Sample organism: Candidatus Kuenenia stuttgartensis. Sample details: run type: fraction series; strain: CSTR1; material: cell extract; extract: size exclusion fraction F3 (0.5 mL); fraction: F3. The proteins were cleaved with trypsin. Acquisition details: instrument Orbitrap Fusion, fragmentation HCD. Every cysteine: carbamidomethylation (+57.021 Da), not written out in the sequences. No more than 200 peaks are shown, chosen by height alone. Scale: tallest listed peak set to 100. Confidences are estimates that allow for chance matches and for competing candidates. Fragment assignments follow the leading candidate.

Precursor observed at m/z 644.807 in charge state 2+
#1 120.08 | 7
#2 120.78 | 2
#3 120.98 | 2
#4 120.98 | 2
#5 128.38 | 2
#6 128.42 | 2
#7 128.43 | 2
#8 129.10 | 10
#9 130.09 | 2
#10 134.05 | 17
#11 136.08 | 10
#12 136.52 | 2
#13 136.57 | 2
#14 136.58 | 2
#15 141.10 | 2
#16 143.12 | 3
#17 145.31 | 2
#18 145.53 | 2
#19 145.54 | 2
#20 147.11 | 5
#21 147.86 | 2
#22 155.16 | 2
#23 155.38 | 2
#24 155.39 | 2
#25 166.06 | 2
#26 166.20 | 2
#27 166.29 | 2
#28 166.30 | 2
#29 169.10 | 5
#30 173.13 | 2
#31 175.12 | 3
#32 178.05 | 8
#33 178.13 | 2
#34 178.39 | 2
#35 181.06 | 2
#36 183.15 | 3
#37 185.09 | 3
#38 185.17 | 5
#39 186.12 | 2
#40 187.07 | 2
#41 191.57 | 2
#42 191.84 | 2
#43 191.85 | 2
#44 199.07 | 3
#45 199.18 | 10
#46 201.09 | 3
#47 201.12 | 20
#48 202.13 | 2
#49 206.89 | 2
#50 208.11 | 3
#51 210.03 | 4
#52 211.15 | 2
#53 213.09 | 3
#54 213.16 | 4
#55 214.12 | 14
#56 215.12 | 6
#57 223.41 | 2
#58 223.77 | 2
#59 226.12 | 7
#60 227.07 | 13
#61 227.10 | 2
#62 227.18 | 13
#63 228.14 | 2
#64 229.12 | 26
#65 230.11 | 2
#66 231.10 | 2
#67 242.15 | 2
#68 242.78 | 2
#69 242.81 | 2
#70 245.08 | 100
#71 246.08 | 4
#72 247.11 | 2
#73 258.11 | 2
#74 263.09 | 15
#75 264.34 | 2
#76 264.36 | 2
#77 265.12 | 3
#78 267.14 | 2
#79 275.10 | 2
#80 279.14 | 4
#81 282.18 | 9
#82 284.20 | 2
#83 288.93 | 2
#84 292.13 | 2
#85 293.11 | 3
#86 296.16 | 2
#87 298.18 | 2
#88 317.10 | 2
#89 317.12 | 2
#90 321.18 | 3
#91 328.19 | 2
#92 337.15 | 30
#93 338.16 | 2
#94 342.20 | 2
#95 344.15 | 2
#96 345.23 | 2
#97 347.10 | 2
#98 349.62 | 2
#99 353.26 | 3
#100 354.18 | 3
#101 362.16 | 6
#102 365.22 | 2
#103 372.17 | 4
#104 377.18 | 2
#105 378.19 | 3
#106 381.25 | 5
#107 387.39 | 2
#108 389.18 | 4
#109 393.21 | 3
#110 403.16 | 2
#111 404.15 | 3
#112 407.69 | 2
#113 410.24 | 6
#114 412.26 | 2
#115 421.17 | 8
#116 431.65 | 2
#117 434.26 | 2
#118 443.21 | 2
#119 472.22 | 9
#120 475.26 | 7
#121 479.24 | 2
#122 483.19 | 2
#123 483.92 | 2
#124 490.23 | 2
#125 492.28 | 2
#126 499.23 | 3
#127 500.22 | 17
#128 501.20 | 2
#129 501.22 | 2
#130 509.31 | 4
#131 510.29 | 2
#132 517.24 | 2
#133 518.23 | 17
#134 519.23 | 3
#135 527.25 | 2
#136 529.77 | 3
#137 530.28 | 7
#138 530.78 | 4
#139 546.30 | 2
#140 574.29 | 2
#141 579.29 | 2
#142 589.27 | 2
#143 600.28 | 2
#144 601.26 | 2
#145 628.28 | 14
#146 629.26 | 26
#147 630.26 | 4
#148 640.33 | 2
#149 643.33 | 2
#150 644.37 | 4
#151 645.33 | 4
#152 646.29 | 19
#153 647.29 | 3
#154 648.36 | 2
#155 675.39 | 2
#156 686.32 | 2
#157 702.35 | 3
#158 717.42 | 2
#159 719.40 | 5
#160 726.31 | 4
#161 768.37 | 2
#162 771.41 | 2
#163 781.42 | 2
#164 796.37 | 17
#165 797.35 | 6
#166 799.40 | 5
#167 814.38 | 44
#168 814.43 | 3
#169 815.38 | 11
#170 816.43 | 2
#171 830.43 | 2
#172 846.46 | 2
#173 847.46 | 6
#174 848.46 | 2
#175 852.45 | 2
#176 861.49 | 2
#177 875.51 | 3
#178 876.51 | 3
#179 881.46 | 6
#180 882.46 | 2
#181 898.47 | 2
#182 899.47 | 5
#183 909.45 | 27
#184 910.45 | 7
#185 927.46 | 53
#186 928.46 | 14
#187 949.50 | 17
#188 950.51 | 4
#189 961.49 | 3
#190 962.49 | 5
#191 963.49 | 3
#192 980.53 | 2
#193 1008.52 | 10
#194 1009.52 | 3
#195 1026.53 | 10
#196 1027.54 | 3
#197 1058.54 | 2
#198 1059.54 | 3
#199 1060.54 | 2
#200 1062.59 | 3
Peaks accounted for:
134.05	y1
263.09	y2
362.16	y3
226.12	b2
354.18	b3
517.24	b4
814.38	b7
927.46	b8
1026.53	b9
245.08	y2-H2O
344.15	y3-H2O
208.11	b2-H2O
337.15	b3-NH3
499.23	b4-H2O
500.22	b4-NH3
628.28	b5-H2O
629.26	b5-NH3
726.31	b6-NH3
796.37	b7-H2O
797.35	b7-NH3
909.45	b8-H2O
1008.52	b9-H2O
899.47	a8
141.10	int PA-CO
169.10	int PA
185.17	int LV-CO
201.12	int VE-CO
213.16	int LV
227.10	int EP
229.12	int VE
265.12	int YE-CO
275.10	int YE-H2O
282.18	int PAL
284.20	int ALV
292.13	int QY
293.11	int YE
342.20	int LVE
381.25	int PALV
389.18	int PQY
403.16	int QYE-H2O
421.17	int QYE
510.29	int PALVE
518.23	int PQYE
686.32	int PQYEPA
136.08	immonium Y
202.13	int VE-CO M+1
246.08	y2-H2O M+1
338.16	b3-NH3 M+1
501.22	b4-NH3 M+1
519.23	int PQYE M+1
630.26	b5-NH3 M+1
815.38	b7 M+1
910.45	b8-H2O M+1
928.46	b8 M+1
1009.52	b9-H2O M+1
1027.54	b9 M+1
What it could be:
* QPQYEPALVED (99%)
Mods: none
Formula: C57H85N13O21
Share of listed intensity explained: 58%
Organism: Kuenenia stuttgartiensis
Neutral mass: 1287.599 Da
Order not shown by the fragments: Q1-P2, E5-A7